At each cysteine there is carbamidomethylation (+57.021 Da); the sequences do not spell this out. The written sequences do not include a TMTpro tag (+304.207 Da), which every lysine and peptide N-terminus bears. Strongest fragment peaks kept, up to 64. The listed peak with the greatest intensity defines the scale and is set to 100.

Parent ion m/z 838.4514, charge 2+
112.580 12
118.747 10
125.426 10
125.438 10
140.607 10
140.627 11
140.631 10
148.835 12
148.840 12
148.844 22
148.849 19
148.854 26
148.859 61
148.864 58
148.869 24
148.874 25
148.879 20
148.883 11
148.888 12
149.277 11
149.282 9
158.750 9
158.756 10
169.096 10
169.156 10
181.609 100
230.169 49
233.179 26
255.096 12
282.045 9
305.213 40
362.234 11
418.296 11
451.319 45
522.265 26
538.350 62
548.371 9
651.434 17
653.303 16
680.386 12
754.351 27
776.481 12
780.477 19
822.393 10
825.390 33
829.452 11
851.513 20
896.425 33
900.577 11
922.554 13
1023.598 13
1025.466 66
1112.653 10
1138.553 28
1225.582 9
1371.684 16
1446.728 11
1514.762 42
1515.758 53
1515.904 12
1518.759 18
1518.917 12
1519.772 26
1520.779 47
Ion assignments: {"y1 +K": 451.319, "y2 +S": 538.350, "y3 +I": 651.434, "y4 +E": 780.477, "y5 +A": 851.513, "y6 +A": 922.554, "y7 +T": 1023.598, "b1 +G": 362.234, "b2 +C": 522.265, "b3 +M": 653.303, "b4 +T": 754.351, "b5 +A": 825.390, "b6 +A": 896.425, "b7 +E": 1025.466, "b8 +I": 1138.553, "b9 +S": 1225.582, "p-H2O^2+": 829.452, "tag ion": 305.213}
Proposed peptides:
- GCMTAAEISK | confident
Mods: only the fixed ones | Calculated mass: 1674.8930 Da | Matched intensity: 34% | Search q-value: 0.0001 | Order not shown by the fragments: none

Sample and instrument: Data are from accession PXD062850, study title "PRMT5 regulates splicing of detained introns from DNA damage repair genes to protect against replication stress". The sample was prepared from Homo sapiens. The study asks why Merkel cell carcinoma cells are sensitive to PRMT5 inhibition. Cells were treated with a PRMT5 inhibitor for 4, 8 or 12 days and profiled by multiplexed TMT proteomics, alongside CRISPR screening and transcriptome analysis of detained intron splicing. The sample: material: Merkel cell carcinoma cells. Protease for the digest: trypsin. Acquired on Orbitrap Eclipse with HCD.